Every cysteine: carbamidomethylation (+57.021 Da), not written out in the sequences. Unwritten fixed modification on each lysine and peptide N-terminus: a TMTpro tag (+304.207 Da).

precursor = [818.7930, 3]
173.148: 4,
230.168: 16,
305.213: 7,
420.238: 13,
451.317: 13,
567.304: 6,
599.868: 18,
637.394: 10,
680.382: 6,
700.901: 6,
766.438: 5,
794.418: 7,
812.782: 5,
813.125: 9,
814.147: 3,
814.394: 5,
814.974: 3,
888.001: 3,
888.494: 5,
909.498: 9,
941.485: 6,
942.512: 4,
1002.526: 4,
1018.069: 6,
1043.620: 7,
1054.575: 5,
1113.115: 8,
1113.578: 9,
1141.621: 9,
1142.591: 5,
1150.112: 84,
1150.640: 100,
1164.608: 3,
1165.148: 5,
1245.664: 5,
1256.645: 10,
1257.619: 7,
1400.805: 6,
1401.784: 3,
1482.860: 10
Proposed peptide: DFINFISDKEWK
Reliability: very strong
Modifications: only the fixed ones
Error: -8.3 ppm
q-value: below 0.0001
Peak labels:
305.213: tag ion
420.238: b1
451.317: y1
567.304: b2
599.868: y4++
637.394: y2
680.382: b3
700.901: y6++
766.438: y3
794.418: b4
812.782: precursor-H2O+++
813.125: precursor-NH3+++
888.001: y9++
909.498: b10++
941.485: b5
1002.526: b11++
1018.069: y11++
1054.575: b6
1141.621: b7
1256.645: b8
1400.805: y6

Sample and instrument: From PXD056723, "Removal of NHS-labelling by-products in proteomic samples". The study's record names Homo sapiens and Bos taurus. Experimental condition: strain: Expi293; material: cell line tryptic peptides; treatment: Tris quench. Digest: trypsin. Fragment spectra were generated by HCD and measured on Orbitrap Ascend.